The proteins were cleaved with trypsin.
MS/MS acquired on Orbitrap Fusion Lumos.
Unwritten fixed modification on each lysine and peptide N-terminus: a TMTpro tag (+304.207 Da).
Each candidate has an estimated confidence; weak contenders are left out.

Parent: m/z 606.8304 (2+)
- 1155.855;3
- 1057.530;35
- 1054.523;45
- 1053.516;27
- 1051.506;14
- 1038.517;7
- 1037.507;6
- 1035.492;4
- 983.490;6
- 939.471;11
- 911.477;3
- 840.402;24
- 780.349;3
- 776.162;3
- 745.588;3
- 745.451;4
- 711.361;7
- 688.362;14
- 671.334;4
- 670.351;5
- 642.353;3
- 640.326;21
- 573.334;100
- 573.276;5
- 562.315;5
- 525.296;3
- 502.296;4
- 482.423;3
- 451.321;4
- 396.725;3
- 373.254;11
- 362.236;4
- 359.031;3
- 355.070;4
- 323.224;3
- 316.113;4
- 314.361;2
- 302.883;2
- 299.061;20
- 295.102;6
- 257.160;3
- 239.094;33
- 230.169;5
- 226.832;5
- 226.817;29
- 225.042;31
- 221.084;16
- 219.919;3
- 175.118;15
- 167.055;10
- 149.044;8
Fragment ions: y_1 (175.12) | y_2-NH3 (257.16) | N[Deamidated]AE internal (316.11) | b_1 (362.24) | y_3 (373.25) | y_4 (502.30) | b_2 (525.30) | y_5 (573.33) | b_3 (640.33) | y_6-H2O (670.35) | y_6-NH3 (671.33) | y_6 (688.36) | b_4 (711.36) | b_5 (840.40) | a_6 (911.48) | b_6 (939.47)
Peptide call: GYN[Deamidated]AEVVR
Conf.: 0.99
Other candidates: none
PTMs: deamidation on N3
Calculated monoisotopic mass: 1211.6471 Da
Precursor error: -0.7 ppm
Matched intensity: 39%
Cleavages seen: 7 of 7
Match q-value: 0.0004
Measured neutral mass: 1211.646 Da
Order not fixed by the main ion series: none